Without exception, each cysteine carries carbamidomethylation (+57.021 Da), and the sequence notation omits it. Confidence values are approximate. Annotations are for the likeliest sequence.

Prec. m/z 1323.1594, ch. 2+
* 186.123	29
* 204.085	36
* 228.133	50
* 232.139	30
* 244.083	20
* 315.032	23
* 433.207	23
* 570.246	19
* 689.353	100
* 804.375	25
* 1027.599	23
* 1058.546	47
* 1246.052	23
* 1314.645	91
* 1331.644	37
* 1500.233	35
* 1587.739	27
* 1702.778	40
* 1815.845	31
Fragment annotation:
232.139 → y2
689.353 → y6
804.375 → y7
1331.644 → y12
1587.739 → y14
1702.778 → y15
1815.845 → y16
1058.546 → b10
1314.645 → b12
186.123 → int(GK)
228.133 → int(LN)
Leading candidate: VGKPTAEFLDQQGDEILDTLNEGR (prob. 90%)
Mods: none | Chemical formula: C113H181N31O42 | Theoretical neutral mass: 2644.2980 Da | Explained intensity: 72% | Backbone bonds with an ion: 7 of 23 | Measured neutral mass: 2644.304 Da | Order taken from the database: V1-F8, G13-L17, T19-E22, G23-R24

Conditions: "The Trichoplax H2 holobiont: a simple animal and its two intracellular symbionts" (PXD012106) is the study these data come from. Sample species: Trichoplax sp. H2. Sample conditions: material: whole animals. Digestion was done with trypsin. The instrument was Q Exactive, and the fragmentation method was HCD.